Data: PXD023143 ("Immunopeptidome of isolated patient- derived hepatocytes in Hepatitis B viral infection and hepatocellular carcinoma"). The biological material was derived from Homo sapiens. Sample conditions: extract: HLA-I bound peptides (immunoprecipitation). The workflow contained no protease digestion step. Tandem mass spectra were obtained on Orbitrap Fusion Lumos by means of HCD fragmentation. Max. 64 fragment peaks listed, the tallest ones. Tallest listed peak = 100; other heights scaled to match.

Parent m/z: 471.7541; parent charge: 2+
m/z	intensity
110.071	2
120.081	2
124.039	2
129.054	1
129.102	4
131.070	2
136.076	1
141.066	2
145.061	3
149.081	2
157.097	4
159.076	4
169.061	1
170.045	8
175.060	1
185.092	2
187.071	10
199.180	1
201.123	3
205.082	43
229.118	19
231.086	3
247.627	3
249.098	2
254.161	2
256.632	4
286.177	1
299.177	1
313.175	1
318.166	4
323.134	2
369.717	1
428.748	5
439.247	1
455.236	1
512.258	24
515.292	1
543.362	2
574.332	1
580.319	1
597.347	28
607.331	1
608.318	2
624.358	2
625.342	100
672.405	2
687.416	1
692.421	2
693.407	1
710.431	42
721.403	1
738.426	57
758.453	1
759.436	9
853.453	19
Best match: RPNSGIIDA, firm
Chemical formula: C39H67N13O14
Calculated mass: 941.4930 Da
Mass error: +0.6 ppm
Explained intensity: 83%
Backbone bonds with an ion: 6 of 8
Residues the ladder does not order: R1-P2, N3-S4
Matched peaks: y2 (205.082), y3 (318.166), b2 (254.161), b4 (455.236), b5 (512.258), b5 2+ (256.632), b6 (625.342), b6 2+ (313.175), b7 (738.426), b7 2+ (369.717), b8 (853.453), y2-H2O (187.071), b5-H2O 2+ (247.627), b6-H2O (607.331), b6-NH3 (608.318), b7-NH3 (721.403), a6 (597.347), a7 (710.431), internal-SG (145.061), internal-ID-CO (201.123), internal-ID (229.118)